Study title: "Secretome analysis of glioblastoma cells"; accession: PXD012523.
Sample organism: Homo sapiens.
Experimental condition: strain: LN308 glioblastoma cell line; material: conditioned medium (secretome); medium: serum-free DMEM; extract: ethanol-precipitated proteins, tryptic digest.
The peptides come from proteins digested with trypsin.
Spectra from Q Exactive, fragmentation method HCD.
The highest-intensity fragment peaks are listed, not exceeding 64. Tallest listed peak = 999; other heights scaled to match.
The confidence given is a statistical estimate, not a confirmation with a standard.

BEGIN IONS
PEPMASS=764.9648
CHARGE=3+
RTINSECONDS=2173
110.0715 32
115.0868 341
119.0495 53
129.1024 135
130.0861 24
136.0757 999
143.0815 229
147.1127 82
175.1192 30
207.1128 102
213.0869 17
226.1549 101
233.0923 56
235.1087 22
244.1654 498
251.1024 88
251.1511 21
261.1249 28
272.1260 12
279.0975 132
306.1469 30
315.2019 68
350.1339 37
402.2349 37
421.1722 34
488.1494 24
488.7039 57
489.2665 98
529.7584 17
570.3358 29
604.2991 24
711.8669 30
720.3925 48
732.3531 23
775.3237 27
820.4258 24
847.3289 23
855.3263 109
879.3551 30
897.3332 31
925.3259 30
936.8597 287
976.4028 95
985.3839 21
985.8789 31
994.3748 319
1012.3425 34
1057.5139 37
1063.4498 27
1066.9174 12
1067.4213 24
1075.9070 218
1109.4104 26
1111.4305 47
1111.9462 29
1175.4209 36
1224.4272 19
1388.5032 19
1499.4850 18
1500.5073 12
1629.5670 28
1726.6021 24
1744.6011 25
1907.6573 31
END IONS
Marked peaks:
110.07,Imm-H
115.09,a2
129.10,y1-18
130.09,y1-17
136.08,Imm-Y
143.08,b2
147.11,y1
207.11,internal-AY-28
213.09,internal-PD
226.15,y2-18
233.09,internal-YS-18
235.11,internal-AY
244.17,y2
251.10,internal-YS
279.10,internal-YD
306.15,b3
315.20,y3
350.13,internal-AYD
402.23,y4
421.17,b4
488.70,y9^2
489.27,y5
604.30,y6
775.32,y13^2
855.33,y14^2
879.36,y8
936.86,y15^2
976.40,y9
994.37,y16^2
1075.91,y17^2
1111.43,y18^2
Peptide candidates:
1) AAYDYC[Carbamidomethyl]EH[Carbamidomethyl]YSPDC[Carbamidomethyl]DSSAPK (confidence 65%)
2) AAYDYC[Carbamidomethyl]E[Carbamidomethyl]HYSPDC[Carbamidomethyl]DSSAPK (confidence 5%)
The doubt is over which residue is modified.